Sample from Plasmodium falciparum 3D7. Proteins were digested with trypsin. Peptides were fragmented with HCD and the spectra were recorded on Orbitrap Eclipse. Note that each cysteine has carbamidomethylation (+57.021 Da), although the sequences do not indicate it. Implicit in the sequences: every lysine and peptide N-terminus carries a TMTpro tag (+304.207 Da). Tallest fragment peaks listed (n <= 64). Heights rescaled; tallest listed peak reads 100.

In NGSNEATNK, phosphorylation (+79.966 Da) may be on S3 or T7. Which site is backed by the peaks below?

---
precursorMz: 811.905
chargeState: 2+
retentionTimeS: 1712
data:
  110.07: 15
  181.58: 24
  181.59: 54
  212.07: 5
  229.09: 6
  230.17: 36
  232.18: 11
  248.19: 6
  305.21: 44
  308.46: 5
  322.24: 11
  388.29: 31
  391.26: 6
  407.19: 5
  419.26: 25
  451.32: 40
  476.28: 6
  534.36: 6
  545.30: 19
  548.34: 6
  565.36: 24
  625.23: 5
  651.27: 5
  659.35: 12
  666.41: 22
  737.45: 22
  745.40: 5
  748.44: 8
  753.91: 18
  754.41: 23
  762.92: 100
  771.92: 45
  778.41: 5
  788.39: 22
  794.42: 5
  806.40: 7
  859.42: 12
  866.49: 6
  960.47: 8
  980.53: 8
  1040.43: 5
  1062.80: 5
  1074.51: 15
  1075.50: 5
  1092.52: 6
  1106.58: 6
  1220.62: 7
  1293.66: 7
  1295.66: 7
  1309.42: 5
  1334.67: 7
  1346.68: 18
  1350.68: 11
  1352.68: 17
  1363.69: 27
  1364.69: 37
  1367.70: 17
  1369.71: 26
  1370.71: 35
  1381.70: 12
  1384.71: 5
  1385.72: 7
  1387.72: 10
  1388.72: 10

The peptide is NGS(+79.97)NEATNK; the site is S3. Supporting ion data: y3 at 666.41, y4 at 737.45 and y6 at 980.53. Fit: S3, not T7.

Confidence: firm
Peak labels: intact tag (305.21) | a1 (391.26) | b1 (419.26) | y1 (451.32) | b2 (476.28) | b3-H3PO4 (545.30) | y2-NH3 (548.34) | y2 (565.36) | b4-H3PO4 (659.35) | y3 (666.41) | y4 (737.45) | p-H3PO4 2+ (762.92) | b5-H3PO4 (788.39) | b6-H3PO4 (859.42) | y5 (866.49) | b7-H3PO4 (960.47) | y6 (980.53) | b7-H2O (1040.43) | b8-H3PO4 (1074.51) | y8-H3PO4 (1106.58)